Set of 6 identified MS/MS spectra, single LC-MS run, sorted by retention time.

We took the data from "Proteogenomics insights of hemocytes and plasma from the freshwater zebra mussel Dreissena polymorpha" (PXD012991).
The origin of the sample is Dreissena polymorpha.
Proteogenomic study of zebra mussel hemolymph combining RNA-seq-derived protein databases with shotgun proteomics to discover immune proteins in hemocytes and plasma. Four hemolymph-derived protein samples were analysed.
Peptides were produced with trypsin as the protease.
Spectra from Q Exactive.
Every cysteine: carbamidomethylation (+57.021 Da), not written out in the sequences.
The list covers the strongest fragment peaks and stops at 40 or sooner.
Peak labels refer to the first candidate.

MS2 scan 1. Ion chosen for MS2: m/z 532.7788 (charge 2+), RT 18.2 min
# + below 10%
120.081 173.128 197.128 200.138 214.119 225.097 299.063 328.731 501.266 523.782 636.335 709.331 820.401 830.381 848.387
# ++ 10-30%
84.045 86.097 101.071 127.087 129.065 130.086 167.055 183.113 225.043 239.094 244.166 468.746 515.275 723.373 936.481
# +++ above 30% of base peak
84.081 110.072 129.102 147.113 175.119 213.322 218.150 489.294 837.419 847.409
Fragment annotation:
mz,ion
147.11,y1
218.15,y2
636.34,y5
723.37,y6
837.42,y7
936.48,y8
468.75,y8 2+
129.07,b2
847.41,b8
129.10,y1-H2O
130.09,y1-NH3
820.40,y7-NH3
830.38,b8-NH3
101.07,a2
200.14,a3
523.78,p-H2O 2+
84.08,imm(K-NH3)
120.08,imm(F)
Call: GAVNSFRDAK
Confidence in the match: secure
Molecular formula: C45H73N15O15 | Observed mass: 1063.543 Da

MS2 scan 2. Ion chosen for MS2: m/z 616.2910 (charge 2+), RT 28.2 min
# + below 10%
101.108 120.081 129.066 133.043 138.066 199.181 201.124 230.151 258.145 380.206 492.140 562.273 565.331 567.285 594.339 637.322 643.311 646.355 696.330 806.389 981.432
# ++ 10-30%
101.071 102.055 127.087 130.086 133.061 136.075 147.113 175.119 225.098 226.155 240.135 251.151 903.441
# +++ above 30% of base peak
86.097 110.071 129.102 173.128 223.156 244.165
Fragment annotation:
mz,ion
147.11,y1
244.17,y2
981.43,y8
251.15,b2
129.10,y1-H2O
130.09,y1-NH3
226.16,y2-H2O
380.21,b3-H2O
223.16,a2
492.14,int(SCED)
86.10,imm(L/I)
101.11,imm(K)
102.06,imm(E)
110.07,imm(H)
120.08,imm(F)
133.04,imm(C(cam))
Call: HIFVSCEDPK
Confidence in the match: probable
Molecular formula: C54H82N14O17S | Protein's organism: Dreissena polymorpha | Observed mass: 1230.567 Da

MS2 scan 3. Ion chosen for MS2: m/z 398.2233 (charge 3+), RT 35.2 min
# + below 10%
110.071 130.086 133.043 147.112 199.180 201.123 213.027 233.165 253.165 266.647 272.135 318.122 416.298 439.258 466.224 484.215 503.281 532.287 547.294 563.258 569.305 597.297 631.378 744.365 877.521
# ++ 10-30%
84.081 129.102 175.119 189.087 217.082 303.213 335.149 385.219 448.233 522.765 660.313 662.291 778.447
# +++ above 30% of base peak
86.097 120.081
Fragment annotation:
mz,ion
147.11,y1
503.28,y4
631.38,y5
778.45,y6
877.52,y7
439.26,y7 2+
547.29,y9 2+
129.10,y1-H2O
130.09,y1-NH3
84.08,imm(K-NH3)
86.10,imm(L/I)
120.08,imm(F)
Call: VSEVFKDQLK
Confidence in the match: secure
Molecular formula: C54H89N13O17 | Protein's organism: Dreissena polymorpha | Observed mass: 1191.648 Da
Apparently also in the isolation window: FLRDPDICR, charge 3, m/z 397.87; its peaks: y1 175.12, y2 335.15, y3 448.23, b4 532.29, y4 563.26, y5 660.31, b6 744.37

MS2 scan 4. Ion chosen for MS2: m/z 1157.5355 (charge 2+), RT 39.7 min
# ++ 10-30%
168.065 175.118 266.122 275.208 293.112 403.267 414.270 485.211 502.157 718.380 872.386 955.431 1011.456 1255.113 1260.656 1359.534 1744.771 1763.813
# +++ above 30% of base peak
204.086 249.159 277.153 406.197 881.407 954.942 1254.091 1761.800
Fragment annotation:
mz,ion
275.21,y2
403.27,y3
1260.66,y10
1761.80,y14
881.41,y14 2+
954.94,y15 2+
277.15,b2
406.20,b3
1744.77,y14-NH3
872.39,y14-H2O 2+
249.16,a2
293.11,int(YE)
Call: IYEFPECDDEEENKIQKK
Confidence in the match: probable
Molecular formula: C100H152N24O37S | Protein's organism: Dreissena polymorpha | Observed mass: 2313.056 Da

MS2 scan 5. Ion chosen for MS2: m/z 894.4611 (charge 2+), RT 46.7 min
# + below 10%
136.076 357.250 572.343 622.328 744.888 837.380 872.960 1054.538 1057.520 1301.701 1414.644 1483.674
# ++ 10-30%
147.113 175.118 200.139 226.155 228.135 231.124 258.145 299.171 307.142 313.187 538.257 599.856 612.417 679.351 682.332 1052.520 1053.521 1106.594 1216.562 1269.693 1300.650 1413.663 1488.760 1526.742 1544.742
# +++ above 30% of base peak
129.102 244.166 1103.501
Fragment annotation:
mz,ion
147.11,y1
244.17,y2
357.25,y3
572.34,y5
1106.59,y10
622.33,y11 2+
1300.65,y12
258.15,b3
682.33,b7
1103.50,b11
1216.56,b12
1544.74,b15
129.10,y1-H2O
226.16,y2-H2O
1413.66,b14-H2O
1414.64,b14-NH3
1526.74,b15-H2O
136.08,imm(Y)
Call: LGSMVGHNSGYIQSLPK
Confidence in the match: secure
Molecular formula: C78H126N22O24S | Protein's organism: Dreissena polymorpha | Observed mass: 1786.908 Da

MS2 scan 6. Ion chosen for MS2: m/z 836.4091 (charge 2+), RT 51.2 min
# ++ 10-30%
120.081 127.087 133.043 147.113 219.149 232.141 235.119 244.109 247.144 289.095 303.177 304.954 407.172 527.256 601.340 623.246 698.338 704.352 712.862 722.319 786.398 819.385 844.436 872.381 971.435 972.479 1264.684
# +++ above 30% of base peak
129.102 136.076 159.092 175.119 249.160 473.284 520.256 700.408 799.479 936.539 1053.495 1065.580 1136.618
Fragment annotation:
mz,ion
147.11,y1
704.35,y7
819.39,y8
1053.50,y10
527.26,y10 2+
698.34,y13 2+
520.26,b4
129.10,y1-H2O
249.16,a2
623.25,int(PHDASD)
136.08,imm(Y)
159.09,imm(W)
Call: YIWGVPHDASDVNAK
Confidence in the match: probable
Molecular formula: C76H110N20O23 | Protein's organism: Dreissena polymorpha | Observed mass: 1670.804 Da